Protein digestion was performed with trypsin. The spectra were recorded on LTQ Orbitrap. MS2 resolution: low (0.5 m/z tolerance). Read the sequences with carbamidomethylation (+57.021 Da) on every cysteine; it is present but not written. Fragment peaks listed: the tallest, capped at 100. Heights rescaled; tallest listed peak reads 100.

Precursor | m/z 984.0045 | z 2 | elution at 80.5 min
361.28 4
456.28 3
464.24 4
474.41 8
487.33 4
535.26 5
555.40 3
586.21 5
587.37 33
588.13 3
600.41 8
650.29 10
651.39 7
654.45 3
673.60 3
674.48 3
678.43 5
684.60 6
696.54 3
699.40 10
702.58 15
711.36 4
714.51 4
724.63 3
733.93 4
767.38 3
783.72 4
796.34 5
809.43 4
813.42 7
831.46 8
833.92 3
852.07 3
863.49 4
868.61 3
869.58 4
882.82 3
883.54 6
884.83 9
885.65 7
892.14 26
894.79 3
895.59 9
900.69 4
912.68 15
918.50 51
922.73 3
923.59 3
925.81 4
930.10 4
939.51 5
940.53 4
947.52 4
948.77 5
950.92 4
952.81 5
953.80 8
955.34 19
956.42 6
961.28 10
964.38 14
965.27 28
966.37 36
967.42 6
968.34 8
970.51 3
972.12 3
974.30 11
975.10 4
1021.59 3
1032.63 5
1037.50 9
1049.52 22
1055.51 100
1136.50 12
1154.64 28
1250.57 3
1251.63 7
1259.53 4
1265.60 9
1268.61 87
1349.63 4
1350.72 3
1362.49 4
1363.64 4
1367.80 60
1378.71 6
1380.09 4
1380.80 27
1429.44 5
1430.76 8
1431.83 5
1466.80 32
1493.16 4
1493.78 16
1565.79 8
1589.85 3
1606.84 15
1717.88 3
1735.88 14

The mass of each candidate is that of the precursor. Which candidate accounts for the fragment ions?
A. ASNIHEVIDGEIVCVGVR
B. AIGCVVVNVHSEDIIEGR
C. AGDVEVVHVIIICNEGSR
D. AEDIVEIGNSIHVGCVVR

Choose B, AIGCVVVNVHSEDIIEGR.

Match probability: 99%
Peak identities: y3+ +EGR (361.28), y4+ +I (474.41), y5+ +I (587.37), y6+ +D (702.58), y7+ +E (831.46), y8+ +S (918.50), y9+ +H (1055.51), y10+ +V (1154.64), y11+ +N (1268.61), y12+ +V (1367.80), y13+ +V (1466.80), y13++ (733.93), y14+ +V (1565.79), y15++ +C (863.49), y16++ +G (892.14), b6+ (600.41), b7+ +V (699.40), b9+ +NV (912.68), b10+ +H (1049.52), b12+ +SE (1265.60), b13+ +D (1380.80), b14+ +I (1493.78), b15+ +I (1606.84), b16+ +E (1735.88), y4-H2O+ (456.28), y9-H2O+ (1037.50), y11-H2O+ (1250.57), y11-NH3+ (1251.63), y12-H2O+ (1349.63), b8-NH3+ (796.34), b9-NH3+ (895.59), b10-NH3+ (1032.63), b15-NH3+ (1589.85), b16-H2O+ (1717.88), a10+ (1021.59), b11+ or y10-H2O+ (1136.50)